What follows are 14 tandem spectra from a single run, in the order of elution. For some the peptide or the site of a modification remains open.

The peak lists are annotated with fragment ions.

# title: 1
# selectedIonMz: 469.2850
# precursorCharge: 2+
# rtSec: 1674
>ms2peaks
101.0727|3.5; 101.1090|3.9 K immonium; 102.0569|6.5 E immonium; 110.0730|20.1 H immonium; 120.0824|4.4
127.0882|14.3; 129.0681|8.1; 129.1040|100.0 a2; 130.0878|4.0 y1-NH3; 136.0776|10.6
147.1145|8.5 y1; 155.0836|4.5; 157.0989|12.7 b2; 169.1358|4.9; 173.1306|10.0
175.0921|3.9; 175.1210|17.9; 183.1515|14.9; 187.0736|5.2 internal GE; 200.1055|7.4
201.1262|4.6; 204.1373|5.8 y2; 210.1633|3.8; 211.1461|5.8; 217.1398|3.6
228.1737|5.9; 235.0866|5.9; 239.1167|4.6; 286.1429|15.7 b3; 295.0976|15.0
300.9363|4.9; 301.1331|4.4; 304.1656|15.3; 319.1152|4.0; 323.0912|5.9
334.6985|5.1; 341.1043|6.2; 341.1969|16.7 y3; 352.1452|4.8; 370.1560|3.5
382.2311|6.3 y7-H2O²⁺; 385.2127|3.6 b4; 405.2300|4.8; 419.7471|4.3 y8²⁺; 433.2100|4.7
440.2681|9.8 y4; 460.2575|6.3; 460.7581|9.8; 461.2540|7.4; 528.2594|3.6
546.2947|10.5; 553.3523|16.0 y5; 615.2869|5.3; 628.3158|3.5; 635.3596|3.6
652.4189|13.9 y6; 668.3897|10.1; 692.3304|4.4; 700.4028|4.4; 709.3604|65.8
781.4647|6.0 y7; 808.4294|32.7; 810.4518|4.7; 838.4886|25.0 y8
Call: VGEVIVHGK
Estimated probability: 99%
Likely co-fragmented peptide: KVYLEER/2 at m/z 468.77, with 175.1210 is y1, 228.1737 is b2, 304.1656 is y2, 433.2100 is y3, 546.2947 is y4, 709.3604 is y5, 808.4294 is y6

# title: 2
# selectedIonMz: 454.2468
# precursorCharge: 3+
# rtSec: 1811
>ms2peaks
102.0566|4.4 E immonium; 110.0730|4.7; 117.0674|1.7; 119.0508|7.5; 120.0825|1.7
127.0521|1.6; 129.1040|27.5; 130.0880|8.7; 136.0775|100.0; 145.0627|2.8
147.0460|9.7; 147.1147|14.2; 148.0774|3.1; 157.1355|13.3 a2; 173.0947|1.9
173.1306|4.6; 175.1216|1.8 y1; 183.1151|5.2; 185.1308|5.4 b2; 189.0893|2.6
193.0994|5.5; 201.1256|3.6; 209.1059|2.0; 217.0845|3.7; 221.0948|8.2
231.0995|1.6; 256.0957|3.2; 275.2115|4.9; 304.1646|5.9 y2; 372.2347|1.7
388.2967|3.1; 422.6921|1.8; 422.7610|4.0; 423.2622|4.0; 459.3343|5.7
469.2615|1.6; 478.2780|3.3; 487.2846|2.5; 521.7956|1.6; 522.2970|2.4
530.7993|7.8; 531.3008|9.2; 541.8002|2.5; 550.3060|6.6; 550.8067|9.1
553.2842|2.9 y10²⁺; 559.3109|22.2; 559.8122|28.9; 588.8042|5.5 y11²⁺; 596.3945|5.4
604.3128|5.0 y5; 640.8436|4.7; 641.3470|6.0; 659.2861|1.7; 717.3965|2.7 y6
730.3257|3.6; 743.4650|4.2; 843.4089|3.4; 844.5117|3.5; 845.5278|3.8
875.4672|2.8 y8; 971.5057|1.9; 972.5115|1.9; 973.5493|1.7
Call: ALATESAIGKDER
Estimated probability: 90%

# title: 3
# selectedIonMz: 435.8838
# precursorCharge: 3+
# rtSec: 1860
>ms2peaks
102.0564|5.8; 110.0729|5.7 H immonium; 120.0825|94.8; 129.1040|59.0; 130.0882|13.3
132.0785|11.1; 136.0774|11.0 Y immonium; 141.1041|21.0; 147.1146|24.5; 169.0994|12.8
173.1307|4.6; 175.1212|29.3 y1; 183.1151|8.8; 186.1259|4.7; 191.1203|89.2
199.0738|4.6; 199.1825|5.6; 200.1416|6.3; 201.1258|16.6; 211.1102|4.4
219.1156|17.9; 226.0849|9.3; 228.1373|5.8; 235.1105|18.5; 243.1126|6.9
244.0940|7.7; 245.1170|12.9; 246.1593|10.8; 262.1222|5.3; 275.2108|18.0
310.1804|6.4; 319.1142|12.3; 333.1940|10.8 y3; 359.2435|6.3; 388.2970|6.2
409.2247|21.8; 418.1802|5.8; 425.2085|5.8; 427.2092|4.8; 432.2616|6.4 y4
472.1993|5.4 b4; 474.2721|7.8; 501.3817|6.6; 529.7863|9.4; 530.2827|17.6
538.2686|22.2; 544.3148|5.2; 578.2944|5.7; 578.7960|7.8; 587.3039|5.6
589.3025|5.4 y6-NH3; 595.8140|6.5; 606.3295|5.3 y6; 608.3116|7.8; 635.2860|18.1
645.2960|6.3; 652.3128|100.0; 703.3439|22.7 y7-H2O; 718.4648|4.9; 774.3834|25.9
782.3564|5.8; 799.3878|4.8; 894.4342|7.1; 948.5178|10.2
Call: GHYNIDSSVASR
Estimated probability: 90%
Likely co-fragmented peptide: AFNEYAR/2 at m/z 435.71, with 219.1156 is b2, 246.1593 is y2, 409.2247 is y3, 538.2686 is y4, 652.3128 is y5, 799.3878 is y6

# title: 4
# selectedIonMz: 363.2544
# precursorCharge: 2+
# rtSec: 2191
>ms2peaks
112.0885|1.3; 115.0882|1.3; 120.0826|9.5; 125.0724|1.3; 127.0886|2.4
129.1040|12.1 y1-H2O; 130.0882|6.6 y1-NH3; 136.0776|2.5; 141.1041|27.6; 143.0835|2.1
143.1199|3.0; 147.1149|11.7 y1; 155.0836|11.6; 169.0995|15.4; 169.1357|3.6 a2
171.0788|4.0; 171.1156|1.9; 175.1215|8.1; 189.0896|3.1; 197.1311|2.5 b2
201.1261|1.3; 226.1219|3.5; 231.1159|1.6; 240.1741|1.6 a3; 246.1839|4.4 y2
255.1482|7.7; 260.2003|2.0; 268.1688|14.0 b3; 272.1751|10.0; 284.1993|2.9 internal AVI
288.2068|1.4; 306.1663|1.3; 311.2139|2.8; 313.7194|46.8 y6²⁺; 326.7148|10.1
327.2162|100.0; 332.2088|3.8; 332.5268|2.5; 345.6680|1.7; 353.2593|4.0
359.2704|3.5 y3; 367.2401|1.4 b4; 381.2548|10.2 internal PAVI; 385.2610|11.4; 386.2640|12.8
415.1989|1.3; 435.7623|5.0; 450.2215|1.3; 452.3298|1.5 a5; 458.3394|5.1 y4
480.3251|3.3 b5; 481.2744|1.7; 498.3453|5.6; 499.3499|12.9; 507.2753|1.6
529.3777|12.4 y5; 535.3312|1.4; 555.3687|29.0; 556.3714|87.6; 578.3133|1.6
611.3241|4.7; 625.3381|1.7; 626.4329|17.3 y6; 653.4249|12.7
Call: VPAVIVK
Estimated probability: 99%

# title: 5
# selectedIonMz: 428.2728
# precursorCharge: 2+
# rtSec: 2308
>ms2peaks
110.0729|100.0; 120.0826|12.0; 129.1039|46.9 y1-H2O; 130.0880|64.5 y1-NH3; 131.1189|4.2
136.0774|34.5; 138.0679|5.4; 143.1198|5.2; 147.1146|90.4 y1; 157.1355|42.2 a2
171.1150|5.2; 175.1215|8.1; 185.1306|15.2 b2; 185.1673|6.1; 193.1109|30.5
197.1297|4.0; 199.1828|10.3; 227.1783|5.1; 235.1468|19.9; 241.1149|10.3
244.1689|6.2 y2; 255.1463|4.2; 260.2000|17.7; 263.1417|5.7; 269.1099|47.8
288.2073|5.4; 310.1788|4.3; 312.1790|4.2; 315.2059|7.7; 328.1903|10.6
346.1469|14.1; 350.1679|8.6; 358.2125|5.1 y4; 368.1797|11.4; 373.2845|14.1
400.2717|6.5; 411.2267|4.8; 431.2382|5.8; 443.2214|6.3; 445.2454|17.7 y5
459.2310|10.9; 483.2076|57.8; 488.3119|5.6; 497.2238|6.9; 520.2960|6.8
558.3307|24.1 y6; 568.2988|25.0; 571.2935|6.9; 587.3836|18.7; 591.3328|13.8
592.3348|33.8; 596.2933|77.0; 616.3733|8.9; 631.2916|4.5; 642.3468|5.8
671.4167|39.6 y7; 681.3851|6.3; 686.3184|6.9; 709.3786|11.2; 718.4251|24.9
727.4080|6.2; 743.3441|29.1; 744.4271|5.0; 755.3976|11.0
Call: AIILSGGPK
Estimated probability: 99%
Likely co-fragmented peptide: HMVDLIK/2 at m/z 428.25, with 260.2000 is y2, 269.1099 is b2, 368.1797 is b3, 373.2845 is y3, 483.2076 is b4, 488.3119 is y4, 587.3836 is y5, 596.2933 is b5, 709.3786 is b6, 718.4251 is y6

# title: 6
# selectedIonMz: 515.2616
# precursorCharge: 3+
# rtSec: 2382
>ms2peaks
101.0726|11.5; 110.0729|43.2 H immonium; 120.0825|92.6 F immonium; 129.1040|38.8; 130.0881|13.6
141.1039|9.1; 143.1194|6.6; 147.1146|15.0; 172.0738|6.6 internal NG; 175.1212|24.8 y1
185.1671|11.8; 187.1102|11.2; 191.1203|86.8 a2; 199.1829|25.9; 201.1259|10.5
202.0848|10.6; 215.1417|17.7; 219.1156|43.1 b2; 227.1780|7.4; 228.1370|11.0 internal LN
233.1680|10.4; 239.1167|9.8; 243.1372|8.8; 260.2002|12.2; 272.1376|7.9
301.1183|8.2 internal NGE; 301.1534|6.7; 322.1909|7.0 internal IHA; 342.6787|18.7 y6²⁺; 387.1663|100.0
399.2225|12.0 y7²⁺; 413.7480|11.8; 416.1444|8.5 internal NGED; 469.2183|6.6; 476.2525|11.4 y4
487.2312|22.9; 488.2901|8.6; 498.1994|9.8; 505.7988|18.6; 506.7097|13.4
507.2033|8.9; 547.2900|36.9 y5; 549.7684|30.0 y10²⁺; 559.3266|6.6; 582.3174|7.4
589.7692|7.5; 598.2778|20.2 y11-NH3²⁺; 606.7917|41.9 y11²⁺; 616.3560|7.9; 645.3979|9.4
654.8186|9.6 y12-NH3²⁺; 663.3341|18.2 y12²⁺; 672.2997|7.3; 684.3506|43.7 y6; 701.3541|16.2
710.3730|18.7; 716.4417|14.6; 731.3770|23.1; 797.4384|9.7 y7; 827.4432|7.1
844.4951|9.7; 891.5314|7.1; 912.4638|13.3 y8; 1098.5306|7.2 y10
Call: AFLNGEDIHAETAR
Estimated probability: 99%

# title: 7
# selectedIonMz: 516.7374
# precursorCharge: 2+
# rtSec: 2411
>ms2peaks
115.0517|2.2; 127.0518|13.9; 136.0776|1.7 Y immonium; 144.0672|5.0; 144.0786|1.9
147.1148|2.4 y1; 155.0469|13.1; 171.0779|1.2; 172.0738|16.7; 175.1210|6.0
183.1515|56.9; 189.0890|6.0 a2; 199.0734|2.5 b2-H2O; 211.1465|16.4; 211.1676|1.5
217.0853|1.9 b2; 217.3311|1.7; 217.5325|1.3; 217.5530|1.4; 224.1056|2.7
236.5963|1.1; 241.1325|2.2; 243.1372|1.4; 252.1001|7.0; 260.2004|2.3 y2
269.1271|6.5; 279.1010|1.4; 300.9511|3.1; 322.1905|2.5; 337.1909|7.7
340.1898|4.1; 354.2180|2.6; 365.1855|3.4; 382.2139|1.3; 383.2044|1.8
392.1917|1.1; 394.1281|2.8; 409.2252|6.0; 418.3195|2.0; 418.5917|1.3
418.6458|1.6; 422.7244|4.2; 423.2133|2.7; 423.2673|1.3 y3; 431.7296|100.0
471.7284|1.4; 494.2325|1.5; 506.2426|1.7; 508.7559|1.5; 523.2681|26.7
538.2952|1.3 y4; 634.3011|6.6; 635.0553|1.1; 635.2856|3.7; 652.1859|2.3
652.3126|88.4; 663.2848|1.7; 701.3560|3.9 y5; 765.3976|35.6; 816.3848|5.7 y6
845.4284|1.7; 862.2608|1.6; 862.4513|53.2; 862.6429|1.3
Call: DTDYDYLK
Estimated probability: 90%
Likely co-fragmented peptide: GNPIENSFR/2 at m/z 517.26, with 172.0738 is b2, 175.1210 is y1, 269.1271 is b3, 322.1905 is y2, 382.2139 is b4, 409.2252 is y3, 523.2681 is y4, 652.3126 is y5, 765.3976 is y6, 862.4513 is y7

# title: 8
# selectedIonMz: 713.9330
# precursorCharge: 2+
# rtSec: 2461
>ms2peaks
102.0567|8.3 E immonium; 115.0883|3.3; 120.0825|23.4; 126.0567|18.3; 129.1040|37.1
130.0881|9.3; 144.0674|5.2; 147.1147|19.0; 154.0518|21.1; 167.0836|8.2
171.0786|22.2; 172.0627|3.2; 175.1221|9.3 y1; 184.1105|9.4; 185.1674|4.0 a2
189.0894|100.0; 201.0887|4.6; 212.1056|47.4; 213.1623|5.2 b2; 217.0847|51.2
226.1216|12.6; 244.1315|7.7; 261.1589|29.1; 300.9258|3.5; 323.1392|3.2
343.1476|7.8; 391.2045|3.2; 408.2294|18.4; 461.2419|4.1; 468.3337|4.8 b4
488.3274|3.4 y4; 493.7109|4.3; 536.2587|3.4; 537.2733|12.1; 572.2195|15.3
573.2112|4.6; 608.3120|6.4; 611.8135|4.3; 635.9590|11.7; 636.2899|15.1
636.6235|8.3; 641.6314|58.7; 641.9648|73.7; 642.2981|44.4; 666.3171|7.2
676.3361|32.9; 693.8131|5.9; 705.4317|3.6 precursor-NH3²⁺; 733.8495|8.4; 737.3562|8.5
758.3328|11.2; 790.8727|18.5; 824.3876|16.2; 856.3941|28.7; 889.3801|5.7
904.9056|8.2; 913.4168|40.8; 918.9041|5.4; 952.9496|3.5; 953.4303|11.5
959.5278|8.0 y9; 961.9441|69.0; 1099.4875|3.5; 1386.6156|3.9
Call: VLVRPSGTESLIR
Estimated probability: 90%
Likely co-fragmented peptide: SEPNMNDERELSAEEFNK/3 at m/z 713.66, with 147.1147 is y1, 217.0847 is b2, 261.1589 is y2, 408.2294 is y3, 537.2733 is y4, 666.3171 is y5, 737.3562 is y6, 824.3876 is y7

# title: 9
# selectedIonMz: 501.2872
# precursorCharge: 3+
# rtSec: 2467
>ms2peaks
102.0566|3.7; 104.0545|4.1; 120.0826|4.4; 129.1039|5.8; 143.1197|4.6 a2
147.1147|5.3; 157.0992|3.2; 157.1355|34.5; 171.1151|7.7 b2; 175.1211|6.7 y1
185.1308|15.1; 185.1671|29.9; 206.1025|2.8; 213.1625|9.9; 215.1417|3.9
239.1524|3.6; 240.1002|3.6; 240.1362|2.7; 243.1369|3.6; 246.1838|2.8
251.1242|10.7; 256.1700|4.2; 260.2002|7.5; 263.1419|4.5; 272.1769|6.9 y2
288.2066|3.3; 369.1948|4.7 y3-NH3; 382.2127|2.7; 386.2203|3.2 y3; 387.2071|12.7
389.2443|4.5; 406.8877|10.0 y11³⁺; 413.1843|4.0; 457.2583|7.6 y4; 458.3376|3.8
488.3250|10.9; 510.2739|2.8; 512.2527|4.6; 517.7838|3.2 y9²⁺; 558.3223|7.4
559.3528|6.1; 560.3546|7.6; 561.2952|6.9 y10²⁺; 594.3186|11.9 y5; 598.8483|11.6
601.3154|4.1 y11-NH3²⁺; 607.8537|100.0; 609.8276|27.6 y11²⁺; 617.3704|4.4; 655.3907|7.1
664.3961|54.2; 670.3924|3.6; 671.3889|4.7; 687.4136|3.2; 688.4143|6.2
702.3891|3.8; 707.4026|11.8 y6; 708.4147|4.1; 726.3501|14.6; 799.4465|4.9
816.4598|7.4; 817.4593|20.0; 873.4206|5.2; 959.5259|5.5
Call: IGIPSNNVLHANPR
Estimated probability: 99%

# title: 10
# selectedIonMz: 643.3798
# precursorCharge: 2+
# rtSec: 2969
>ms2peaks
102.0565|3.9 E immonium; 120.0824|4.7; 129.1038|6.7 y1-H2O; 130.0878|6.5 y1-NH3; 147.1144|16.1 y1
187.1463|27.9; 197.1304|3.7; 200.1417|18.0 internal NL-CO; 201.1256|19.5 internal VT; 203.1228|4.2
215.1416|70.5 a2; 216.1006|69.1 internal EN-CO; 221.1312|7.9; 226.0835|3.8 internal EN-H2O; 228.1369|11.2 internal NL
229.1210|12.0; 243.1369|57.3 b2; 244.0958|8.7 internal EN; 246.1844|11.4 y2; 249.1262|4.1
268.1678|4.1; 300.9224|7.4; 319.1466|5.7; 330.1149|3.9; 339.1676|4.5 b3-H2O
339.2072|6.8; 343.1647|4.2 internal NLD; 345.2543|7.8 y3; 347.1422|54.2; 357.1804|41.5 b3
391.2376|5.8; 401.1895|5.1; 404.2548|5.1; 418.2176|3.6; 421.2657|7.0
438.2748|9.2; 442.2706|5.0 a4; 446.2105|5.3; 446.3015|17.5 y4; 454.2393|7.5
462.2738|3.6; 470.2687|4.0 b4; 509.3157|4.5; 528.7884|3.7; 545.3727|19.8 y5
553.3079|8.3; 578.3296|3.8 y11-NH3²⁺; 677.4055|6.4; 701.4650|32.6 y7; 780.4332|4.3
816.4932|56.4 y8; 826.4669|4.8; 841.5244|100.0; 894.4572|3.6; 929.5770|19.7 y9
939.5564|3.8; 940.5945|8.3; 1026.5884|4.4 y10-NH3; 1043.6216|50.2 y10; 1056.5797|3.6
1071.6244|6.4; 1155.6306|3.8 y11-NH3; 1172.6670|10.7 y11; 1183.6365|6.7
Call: IENLDGVVTVVK
Estimated probability: 99%
Likely co-fragmented peptide: DIVMNHLAPFK/2 at m/z 642.85, with 229.1210 is b2, 391.2376 is y3, 462.2738 is y4, 826.4669 is y7, 894.4572 is b8, 1056.5797 is y9

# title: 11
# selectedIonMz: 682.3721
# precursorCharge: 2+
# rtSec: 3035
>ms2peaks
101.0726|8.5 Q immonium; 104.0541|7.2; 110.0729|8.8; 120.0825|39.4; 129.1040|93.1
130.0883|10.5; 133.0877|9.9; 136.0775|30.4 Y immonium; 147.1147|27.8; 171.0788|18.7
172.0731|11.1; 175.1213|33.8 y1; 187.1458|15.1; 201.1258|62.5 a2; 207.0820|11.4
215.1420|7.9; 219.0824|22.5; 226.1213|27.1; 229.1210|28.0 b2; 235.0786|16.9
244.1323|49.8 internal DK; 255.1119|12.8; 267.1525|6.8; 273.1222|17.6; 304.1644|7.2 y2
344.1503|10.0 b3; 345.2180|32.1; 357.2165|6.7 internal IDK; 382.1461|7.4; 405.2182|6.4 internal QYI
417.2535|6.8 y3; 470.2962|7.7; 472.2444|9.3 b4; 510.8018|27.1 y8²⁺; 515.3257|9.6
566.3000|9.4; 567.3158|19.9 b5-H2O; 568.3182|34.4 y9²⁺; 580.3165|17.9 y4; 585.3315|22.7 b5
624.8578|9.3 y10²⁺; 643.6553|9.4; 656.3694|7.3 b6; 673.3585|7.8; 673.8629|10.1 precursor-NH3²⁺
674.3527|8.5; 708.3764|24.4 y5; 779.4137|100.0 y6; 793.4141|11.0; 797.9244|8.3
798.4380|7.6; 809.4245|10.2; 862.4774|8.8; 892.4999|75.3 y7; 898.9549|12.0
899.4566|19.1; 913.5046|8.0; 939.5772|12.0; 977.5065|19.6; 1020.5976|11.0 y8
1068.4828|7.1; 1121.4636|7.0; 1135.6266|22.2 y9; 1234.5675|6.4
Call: DIDKLAQYIER
Estimated probability: 99%

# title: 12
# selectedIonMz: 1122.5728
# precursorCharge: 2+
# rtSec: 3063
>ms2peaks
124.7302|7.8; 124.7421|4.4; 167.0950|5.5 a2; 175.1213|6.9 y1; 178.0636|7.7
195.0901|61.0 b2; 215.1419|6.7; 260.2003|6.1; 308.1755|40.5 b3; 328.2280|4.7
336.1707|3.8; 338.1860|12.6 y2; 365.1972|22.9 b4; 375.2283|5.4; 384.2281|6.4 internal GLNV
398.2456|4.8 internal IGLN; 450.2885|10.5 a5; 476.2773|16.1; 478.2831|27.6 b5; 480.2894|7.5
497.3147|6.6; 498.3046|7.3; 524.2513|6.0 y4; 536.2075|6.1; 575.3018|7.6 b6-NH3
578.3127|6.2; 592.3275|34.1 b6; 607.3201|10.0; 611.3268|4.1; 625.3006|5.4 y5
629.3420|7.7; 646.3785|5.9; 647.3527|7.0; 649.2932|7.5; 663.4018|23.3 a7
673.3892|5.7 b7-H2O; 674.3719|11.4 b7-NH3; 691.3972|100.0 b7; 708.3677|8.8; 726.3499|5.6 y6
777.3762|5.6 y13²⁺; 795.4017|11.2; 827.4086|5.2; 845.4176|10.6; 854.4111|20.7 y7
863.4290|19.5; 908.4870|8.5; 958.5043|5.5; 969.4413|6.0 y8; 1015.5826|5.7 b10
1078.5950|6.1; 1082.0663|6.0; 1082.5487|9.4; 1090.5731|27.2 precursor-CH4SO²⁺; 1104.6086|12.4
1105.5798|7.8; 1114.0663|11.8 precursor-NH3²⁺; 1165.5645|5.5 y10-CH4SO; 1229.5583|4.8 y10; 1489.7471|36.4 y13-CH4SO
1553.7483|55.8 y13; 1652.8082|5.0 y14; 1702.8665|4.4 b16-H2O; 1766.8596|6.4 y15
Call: GHIGLNVPNIM(+15.99)LDQTTGEYR
Estimated probability: 99%

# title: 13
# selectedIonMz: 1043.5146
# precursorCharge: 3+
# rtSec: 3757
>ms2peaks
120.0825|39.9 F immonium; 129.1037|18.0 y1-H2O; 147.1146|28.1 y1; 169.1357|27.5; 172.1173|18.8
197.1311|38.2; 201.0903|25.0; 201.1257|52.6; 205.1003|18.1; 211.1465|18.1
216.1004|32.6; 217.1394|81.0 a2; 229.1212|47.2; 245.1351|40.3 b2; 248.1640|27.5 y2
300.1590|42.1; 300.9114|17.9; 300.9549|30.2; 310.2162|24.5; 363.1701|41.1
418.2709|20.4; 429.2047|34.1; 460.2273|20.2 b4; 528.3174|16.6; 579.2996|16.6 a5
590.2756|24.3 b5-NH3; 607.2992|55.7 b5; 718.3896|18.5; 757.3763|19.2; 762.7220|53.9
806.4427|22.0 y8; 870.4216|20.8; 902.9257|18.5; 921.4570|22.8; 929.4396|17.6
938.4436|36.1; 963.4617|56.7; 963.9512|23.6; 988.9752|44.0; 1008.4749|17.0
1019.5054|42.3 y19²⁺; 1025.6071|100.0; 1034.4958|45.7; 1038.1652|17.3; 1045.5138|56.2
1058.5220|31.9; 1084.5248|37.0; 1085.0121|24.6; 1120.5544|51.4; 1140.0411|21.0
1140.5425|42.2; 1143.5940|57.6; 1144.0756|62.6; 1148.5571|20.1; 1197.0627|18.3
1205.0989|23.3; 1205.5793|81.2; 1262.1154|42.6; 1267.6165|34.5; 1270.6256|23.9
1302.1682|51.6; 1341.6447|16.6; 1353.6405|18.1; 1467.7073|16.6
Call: MITNFINQEIADFSVNAYHNGDVTSVTK
Estimated probability: 60%
Also possible: something else (prob. 40%)

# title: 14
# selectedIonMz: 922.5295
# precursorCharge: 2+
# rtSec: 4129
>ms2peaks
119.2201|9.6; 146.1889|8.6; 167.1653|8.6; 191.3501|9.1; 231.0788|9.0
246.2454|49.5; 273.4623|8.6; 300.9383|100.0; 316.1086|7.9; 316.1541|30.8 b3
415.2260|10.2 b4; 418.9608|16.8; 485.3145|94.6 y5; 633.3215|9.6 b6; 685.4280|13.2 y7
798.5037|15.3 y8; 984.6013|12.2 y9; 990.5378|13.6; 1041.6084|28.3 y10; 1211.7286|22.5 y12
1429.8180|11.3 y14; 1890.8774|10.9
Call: SDIVFAGLGWISIPAGIK
Estimated probability: 90%

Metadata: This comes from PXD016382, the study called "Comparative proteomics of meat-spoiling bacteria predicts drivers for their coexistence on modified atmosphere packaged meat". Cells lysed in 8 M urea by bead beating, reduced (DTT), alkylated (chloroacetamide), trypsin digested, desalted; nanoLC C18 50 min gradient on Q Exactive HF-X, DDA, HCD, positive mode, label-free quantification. Protease: trypsin. The spectra come from Q Exactive HF-X, and fragmentation was by HCD.